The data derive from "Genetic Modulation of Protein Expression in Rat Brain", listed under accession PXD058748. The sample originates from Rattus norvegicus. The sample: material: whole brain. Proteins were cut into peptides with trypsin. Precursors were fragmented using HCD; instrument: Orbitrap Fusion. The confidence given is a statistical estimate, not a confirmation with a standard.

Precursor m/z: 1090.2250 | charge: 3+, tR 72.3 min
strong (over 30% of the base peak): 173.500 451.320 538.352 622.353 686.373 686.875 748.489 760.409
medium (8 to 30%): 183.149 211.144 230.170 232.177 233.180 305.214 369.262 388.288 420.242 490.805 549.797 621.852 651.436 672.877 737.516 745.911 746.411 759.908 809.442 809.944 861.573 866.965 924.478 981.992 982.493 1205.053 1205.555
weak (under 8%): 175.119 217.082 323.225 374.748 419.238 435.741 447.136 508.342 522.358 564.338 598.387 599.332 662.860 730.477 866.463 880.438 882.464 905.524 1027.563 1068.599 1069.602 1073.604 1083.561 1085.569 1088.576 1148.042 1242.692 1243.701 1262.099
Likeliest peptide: [TMTpro]-K[TMTpro]GGEFDEFVNDDTDDDLPISK[TMTpro] (confident)
PTMs: a TMTpro tag on the N-terminus, a TMTpro tag on K1 and a TMTpro tag on K21 | Precursor mass error: -2.2 ppm | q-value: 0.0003 | Protein: RNA polymerase-associated protein CTR9 homolog (Ctr9, G3V897) | Position in protein: 913-933 | Neutral mass: 3267.653 Da | Order taken from the database: G2-E4, D11-D16
Labelled peaks: 183.149 [internal-LP-CO]; 211.144 [internal-LP]; 217.082 [internal-DT]; 305.214 [whole tag]; 369.262 [b1++]; 374.748 [y4++]; 447.136 [internal-DDTD]; 451.320 [y1]; 490.805 [b4++]; 538.352 [y2]; 564.338 [b5++]; 621.852 [b6++]; 651.436 [y3]; 686.373 [b7++]; 686.875 [b7++ isotope]; 730.477 [y4-H2O]; 737.516 [b1]; 748.489 [y4]; 759.908 [b8++]; 760.409 [b8++ isotope]; 809.442 [b9++]; 809.944 [b9++ isotope]; 861.573 [y5]; 866.463 [b10++]; 866.965 [b10++ isotope]; 1242.692 [b6]; 1243.701 [b6 isotope]